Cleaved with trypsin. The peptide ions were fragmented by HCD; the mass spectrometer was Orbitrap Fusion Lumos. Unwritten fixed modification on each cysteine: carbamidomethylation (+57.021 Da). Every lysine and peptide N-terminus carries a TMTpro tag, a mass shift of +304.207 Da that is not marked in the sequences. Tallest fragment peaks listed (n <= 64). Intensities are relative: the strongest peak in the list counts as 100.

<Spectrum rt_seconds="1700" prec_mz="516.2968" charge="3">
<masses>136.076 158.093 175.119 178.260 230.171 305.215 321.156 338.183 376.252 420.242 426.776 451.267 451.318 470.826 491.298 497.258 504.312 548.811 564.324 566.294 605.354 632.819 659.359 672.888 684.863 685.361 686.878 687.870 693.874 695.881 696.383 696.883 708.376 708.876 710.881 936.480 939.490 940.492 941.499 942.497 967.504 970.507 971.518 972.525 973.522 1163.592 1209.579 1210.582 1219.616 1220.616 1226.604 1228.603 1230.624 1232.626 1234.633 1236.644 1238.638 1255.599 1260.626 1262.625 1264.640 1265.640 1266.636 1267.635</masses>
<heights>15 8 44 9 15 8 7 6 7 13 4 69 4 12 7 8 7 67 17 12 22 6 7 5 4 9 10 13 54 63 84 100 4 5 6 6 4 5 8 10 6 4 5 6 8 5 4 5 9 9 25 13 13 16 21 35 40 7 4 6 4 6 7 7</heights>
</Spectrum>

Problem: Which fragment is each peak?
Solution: 175.119 y1 +R, 338.183 y2 +Y, 451.267 y3 +L, 566.294 y4 +D, 564.324 y6^2 +KE, 420.242 b1 +D, 426.776 b2^2 +K, 491.298 b3^2 +E, 548.811 b4^2 +D, 605.354 b5^2 +L, 158.093 y1-NH3, 321.156 y2-NH3, 136.076 imm(Y), 305.215 tag ion

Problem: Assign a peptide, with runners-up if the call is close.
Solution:
1. DKEDLYR 0.99

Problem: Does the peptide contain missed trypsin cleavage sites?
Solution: The enzyme failed to cut after K2, giving a count of 1.